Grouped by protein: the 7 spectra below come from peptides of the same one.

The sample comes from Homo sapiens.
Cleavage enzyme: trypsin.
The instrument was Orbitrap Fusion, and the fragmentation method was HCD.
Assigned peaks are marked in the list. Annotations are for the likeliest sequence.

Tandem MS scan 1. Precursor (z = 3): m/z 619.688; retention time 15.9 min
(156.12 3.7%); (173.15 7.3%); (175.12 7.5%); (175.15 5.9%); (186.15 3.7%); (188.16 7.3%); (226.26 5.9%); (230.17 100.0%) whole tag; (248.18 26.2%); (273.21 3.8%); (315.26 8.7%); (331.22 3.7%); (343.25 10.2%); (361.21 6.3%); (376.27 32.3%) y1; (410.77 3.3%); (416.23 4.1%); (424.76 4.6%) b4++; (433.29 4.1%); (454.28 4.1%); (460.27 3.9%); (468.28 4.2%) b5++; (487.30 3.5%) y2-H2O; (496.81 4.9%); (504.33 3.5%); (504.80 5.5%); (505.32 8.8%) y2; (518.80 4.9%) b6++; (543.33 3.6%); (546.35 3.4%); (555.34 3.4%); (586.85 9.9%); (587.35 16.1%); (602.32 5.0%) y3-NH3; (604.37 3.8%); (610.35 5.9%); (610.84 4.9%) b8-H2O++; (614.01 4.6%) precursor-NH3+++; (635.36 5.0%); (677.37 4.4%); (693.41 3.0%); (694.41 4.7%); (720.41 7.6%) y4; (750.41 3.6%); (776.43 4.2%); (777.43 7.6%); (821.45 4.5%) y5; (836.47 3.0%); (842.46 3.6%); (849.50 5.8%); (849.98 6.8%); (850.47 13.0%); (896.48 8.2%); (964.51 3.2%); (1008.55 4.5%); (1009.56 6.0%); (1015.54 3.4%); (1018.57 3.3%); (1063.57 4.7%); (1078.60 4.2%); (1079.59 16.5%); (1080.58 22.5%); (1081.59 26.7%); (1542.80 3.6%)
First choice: [TMT6plex]-K[TMT6plex]SSSSTTTNEK[TMT6plex], probability 99%

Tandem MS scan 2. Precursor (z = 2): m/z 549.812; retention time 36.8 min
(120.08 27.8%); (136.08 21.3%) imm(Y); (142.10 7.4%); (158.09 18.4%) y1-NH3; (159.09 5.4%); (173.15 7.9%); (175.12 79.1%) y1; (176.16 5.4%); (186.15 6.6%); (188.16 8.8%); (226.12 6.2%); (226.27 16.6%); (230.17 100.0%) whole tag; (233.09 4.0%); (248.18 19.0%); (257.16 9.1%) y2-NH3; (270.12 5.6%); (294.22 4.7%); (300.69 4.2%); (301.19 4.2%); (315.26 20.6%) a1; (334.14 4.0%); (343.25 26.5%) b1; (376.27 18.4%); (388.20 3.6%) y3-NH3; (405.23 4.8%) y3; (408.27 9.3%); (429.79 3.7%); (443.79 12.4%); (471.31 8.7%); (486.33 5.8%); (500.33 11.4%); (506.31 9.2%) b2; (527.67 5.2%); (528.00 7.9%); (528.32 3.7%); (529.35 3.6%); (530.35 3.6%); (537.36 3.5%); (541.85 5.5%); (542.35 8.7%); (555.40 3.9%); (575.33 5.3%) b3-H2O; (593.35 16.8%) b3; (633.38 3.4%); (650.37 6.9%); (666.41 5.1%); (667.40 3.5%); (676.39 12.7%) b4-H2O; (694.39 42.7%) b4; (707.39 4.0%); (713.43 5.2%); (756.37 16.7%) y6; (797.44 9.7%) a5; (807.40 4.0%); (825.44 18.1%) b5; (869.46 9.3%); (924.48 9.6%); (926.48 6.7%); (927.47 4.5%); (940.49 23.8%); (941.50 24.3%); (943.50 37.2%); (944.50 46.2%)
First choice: [TMT6plex]-LYSTMVR, probability 99%

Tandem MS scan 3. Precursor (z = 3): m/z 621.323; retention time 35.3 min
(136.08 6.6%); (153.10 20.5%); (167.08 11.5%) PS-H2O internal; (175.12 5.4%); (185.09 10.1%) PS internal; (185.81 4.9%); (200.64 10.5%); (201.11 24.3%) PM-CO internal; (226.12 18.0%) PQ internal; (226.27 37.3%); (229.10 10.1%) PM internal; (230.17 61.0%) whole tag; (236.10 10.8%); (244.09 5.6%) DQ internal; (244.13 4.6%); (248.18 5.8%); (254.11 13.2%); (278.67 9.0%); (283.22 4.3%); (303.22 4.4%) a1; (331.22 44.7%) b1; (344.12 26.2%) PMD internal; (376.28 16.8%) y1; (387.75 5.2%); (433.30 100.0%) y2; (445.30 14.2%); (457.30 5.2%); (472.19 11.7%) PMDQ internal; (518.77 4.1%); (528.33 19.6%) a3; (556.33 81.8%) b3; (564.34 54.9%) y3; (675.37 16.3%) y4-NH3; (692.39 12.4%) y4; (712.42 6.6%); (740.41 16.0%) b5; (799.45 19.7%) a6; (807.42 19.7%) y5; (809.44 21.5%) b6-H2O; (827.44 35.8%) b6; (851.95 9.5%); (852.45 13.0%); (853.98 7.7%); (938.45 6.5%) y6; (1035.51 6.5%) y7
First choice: [TMT6plex]-TPQPSSPMDQMGK[TMT6plex], probability 99%

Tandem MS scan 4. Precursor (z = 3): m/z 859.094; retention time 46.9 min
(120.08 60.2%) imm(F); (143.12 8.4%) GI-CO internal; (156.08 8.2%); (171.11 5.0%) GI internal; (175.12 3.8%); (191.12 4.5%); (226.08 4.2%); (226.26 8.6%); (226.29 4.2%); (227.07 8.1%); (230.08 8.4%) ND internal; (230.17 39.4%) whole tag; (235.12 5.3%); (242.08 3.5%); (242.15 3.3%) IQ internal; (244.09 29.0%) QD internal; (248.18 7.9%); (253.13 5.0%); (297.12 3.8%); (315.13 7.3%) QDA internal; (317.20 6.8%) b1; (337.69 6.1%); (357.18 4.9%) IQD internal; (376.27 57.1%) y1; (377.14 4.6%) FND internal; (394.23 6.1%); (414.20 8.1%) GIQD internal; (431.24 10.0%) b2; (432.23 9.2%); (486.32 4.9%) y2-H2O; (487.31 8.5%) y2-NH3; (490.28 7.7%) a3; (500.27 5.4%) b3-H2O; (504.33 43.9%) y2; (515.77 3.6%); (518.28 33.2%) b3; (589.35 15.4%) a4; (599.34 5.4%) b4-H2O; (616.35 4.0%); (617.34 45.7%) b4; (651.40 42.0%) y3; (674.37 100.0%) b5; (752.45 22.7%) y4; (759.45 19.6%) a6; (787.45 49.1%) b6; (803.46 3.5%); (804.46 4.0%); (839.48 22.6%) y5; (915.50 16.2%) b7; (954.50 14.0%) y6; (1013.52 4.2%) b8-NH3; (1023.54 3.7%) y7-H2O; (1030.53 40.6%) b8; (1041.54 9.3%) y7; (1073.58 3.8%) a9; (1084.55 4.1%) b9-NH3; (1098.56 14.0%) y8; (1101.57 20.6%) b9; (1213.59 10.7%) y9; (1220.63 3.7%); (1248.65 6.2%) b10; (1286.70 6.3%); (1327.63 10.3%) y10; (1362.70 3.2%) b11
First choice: [TMT6plex]-SNSVGIQDAFNDGSDSTFQK[TMT6plex], probability 99%

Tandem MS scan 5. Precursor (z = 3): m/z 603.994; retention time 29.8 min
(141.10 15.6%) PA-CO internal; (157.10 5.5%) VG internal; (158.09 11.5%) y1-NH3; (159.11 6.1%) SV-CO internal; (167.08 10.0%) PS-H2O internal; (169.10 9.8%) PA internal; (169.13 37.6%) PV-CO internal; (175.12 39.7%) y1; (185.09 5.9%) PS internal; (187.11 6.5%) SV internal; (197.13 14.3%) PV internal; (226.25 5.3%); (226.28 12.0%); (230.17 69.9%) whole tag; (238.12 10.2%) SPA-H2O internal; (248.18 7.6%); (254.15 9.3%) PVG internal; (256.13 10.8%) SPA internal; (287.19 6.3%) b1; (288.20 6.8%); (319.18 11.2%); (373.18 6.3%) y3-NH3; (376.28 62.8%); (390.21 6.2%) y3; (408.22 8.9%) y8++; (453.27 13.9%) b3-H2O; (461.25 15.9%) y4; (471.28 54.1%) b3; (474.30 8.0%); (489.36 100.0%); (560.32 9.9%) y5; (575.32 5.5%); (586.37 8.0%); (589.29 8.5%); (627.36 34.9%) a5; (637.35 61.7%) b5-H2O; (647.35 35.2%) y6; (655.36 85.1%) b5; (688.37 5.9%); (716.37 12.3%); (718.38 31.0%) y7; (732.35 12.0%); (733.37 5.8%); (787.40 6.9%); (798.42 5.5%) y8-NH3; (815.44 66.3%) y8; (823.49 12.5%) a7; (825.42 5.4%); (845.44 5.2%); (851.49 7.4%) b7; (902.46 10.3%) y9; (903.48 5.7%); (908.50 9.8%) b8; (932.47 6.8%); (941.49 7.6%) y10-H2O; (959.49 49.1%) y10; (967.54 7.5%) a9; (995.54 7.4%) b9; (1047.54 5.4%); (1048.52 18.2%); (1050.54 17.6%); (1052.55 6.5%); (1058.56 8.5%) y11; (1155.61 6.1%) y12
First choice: [TMT6plex]-GPSPSPVGSPASVAQSR, probability 99%

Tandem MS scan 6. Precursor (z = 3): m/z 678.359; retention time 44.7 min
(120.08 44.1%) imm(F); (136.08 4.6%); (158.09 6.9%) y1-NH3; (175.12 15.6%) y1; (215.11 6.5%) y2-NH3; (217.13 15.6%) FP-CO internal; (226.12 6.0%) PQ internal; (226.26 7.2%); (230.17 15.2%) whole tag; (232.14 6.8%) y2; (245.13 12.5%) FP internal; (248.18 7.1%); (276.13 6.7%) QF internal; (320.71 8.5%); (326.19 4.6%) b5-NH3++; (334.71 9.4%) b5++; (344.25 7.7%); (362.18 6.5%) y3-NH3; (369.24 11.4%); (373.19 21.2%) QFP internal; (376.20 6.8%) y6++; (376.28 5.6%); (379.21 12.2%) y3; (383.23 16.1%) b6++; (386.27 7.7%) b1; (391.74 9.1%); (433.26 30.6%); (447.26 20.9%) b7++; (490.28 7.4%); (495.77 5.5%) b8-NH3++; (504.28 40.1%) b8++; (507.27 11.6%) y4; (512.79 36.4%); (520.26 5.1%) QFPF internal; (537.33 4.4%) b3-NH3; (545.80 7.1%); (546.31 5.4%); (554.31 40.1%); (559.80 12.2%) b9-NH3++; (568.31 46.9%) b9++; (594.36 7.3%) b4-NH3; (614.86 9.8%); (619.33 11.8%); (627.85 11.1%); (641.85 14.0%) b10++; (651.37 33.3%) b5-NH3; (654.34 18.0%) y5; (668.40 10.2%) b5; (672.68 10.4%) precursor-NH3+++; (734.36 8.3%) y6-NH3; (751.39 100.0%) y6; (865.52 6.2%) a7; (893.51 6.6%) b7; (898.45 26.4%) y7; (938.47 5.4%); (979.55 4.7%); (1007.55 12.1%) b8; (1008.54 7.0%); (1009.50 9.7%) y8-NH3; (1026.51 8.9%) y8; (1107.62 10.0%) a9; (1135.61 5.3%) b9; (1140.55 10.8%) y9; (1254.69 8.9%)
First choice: [TMT6plex]-RPAGGPQNQFPFQFGR, probability 99%

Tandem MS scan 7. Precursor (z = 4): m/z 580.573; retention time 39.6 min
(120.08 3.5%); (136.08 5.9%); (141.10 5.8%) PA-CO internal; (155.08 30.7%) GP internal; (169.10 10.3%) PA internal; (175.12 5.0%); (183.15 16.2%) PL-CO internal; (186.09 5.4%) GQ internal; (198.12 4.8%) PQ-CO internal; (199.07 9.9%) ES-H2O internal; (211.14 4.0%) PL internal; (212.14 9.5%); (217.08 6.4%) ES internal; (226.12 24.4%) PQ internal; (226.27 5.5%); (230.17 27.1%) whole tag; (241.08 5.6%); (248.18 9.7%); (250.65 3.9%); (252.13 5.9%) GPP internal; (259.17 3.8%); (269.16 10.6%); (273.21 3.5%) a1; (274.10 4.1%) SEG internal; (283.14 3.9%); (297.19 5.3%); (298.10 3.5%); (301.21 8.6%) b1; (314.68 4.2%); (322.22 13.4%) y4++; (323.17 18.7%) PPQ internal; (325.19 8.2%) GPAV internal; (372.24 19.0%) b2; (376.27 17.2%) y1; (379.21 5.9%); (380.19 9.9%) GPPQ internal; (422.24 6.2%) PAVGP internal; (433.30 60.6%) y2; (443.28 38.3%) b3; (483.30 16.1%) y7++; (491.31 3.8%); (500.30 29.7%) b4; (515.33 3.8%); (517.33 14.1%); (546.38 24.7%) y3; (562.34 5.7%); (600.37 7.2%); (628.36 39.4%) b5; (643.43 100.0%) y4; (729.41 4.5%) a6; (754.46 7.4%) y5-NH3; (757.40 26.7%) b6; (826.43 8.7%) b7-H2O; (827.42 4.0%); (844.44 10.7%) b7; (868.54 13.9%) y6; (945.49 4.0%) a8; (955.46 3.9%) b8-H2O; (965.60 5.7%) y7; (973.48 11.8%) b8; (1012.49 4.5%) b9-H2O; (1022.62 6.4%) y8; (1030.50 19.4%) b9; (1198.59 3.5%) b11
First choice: [TMT6plex]-AAAGQESEGPAVGPPQPLGK[TMT6plex], probability 99%

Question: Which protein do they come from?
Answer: AT-rich interactive domain-containing protein 1A (ARID1A, O14497).